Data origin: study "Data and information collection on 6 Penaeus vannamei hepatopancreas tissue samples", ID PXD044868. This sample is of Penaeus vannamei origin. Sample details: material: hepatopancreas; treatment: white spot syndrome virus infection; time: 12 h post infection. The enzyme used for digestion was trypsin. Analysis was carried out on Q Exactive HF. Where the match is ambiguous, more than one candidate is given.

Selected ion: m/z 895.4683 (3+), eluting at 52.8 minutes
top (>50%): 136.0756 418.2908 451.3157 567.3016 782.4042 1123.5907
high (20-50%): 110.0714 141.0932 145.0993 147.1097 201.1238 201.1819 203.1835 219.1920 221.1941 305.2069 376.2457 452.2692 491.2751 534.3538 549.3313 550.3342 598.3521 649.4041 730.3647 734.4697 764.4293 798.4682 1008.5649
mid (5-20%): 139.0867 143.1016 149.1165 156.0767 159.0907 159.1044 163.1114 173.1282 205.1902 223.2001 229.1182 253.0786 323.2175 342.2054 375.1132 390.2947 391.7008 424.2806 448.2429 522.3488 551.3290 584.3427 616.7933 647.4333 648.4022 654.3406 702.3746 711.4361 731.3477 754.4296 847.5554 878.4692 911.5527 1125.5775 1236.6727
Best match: (itraq8)-ADYQLIDISDDGYLSLM(ox)K(itraq8) (confidence 0.99)
Formula: C105[13C]14H190N26[15N]2O39S | Theoretical neutral mass: 2683.3876 Da | Precursor error: -1.7 ppm | Protein match: Eukaryotic translation initiation factor 5A (C7M84_016357, M9WSX9) | Protein positions: 89-106 | Organism: Penaeus vannamei | Order not shown by the fragments: S9-Y13
Fragment ions:
451.3157 → y(1)
598.3521 → y(2)
711.4361 → y(3)
798.4682 → y(4)
911.5527 → y(5)
376.2457 → b(1)
491.2751 → b(2)
654.3406 → b(3)
782.4042 → b(4)
1008.5649 → b(6)
1123.5907 → b(7)
1236.6727 → b(8)
534.3538 → y(2)-CH4SO
647.4333 → y(3)-CH4SO
734.4697 → y(4)-CH4SO
847.5554 → y(5)-CH4SO
375.1132 → internal SDDG
136.0756 → imm(Y)